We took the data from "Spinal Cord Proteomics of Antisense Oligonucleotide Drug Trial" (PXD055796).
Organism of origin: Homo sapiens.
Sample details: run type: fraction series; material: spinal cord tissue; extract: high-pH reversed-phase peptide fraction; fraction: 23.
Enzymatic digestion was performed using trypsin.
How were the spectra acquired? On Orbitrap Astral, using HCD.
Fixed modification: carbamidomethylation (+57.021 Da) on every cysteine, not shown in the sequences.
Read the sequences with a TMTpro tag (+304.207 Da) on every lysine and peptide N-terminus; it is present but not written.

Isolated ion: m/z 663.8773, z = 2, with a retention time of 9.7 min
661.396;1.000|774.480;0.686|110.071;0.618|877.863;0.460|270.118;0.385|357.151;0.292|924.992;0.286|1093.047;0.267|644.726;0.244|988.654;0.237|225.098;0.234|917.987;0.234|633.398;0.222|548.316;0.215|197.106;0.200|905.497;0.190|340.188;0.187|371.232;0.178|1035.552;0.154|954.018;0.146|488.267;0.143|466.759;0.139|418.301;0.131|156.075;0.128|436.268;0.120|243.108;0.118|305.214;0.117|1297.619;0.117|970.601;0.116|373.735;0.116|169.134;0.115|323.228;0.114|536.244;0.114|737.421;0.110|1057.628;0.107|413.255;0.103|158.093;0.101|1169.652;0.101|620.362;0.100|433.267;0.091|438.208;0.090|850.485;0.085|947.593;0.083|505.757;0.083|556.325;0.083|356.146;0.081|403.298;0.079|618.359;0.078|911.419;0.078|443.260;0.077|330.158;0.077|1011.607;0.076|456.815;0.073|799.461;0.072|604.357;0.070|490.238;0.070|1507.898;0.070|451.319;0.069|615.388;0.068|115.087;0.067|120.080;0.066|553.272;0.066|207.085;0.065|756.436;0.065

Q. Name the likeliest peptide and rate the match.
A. {"WGLLPVSHN": "95%"}

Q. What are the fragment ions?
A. 661.396 (b3), 774.480 (b4), 110.071 (imm. H), 270.118 (y2), 357.151 (y3), 633.398 (a3), 548.316 (b2), 305.214 (tag ion), 970.601 (b6), 536.244 (y5-NH3), 1057.628 (b7), 438.208 (y4-H2O), 553.272 (y5)

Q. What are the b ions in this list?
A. b2, b3, b4, b6 and b7.